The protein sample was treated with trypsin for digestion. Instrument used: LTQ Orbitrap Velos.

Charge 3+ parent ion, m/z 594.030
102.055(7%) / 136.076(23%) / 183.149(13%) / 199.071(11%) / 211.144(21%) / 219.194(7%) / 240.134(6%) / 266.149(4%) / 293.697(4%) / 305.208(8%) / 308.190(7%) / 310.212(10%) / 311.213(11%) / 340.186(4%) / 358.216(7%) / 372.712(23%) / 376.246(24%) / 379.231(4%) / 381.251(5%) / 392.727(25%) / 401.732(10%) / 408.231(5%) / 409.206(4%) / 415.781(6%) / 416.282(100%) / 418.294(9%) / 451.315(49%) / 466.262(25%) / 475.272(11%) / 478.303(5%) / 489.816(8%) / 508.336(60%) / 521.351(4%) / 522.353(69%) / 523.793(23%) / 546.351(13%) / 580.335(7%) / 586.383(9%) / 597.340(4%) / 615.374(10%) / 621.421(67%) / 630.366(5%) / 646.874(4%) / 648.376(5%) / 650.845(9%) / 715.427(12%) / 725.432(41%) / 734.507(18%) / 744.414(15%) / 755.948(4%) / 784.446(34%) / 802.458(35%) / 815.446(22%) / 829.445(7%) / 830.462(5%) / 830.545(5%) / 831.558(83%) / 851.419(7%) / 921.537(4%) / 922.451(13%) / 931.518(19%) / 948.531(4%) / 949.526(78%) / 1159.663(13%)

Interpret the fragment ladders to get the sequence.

Precursor record: m/z 594.030 | charge 3+ | neutral mass 1779.068 Da.

The y ladder begins at 19.018 (water plus a proton) and is read from the C-terminus:
y1 451.315: +432.297 = K(+304.21)
y2 522.353: +71.038 = A
y3 621.421: +99.068 = V
y4 734.507: +113.086 = L/I
y5 831.558: +97.051 = P
Taking the last y ion from MH+ leaves 948.52 = a gap, not read here

The b-ion series, read from the N-terminus, with a start of 1.007 (one proton):
b1 376.246: +375.239 = A with the terminal +304.21
b3 586.383: +210.137 = a gap that may be L/I + P (this step gives no order)
b4 715.427: +129.044 = E
b5 802.458: +87.031 = S
b6 949.526: +147.068 = F
b8 1159.663: +210.137 = a gap that may be L/I + P (this step gives no order)
Spacing between the final b ion and MH+ minus water: 602.40 = a gap, not read here

That gives [iTRAQ8plex]-A<gap 210.137>ESFPLVAK[iTRAQ8plex]; these steps do not settle the rest. Read L as L or I.

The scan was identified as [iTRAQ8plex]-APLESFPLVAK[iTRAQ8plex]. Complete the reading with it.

210.137 = PL (calculated 210.137)
Whole peptide: calculated 1779.076 Da, measured 1779.068.

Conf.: near certain
What each peak is:
102.055	Imm-E
183.149	internal-PL-CO
211.144	internal-PL
310.212	internal-PLV
311.213	y3++
340.186	internal-PLE
376.246	b1
381.251	internal-PLVA
416.282	y5++
451.315	y1
489.816	y6++
522.353	y2
586.383	b3
621.421	y3
715.427	b4
734.507	y4
784.446	b5-H2O
802.458	b5
831.558	y5
921.537	a6
931.518	b6-H2O
949.526	b6
1159.663	b8